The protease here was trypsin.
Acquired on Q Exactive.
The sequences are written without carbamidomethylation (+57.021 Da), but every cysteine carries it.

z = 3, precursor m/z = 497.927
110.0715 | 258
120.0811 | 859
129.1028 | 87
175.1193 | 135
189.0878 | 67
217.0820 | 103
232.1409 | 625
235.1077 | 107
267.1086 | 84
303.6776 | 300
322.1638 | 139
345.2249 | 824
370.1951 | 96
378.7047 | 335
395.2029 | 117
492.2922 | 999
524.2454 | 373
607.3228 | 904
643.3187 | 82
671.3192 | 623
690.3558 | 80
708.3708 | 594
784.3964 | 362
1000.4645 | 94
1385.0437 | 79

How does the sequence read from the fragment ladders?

Precursor: m/z 497.927; charge: 3+; neutral mass: 1490.759 Da.

The y-ion series, read from the C-terminus, with a start of 19.018 (water plus a proton):
y1 175.1193: +156.1015 = R
y2 232.1409: +57.0216 = G
y3 345.2249: +113.0840 = L/I
y4 492.2922: +147.0673 = F
y5 607.3228: +115.0306 = D
y6 708.3708: +101.0480 = T
What remains between the final y ion and the whole peptide (MH+)? 783.40 = residues not identified by this step

Reading from the N-terminal end, the b series starts at a proton (1.007):
b(n) 395.2029: +394.1956 = residues not identified by this step
b(n) 524.2454: +129.0425 = E
b(n) 671.3192: +147.0738 = F
b(n) 784.3964: +113.0772 = L/I
b(n) 1000.4645: +216.0681 = a mass that would fit D + T, or E + S

These singly charged ions give only part of the sequence: [gap 394.1956]EFLTDFLGR. I and L are not distinguished.

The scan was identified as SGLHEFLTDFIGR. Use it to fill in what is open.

394.1956 = SGLH (calculated 394.196)
Peptide mass: 1490.752 Da (calculated).

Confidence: 99%
Peak assignments: 492.29 y4+, 607.32 y5+, 120.08 imm. F, 345.22 y3+, 232.14 y2+, 671.32 b6+, 708.37 y6+, 524.25 b5+, 784.40 b7+, 110.07 imm. H, 175.12 y1+, 395.20 b4+, 217.08 int(TD), 1000.46 b9+, 267.11 int(HE), 643.32 a6+, 690.36 y6-H2O+, 189.09 int(TD-CO)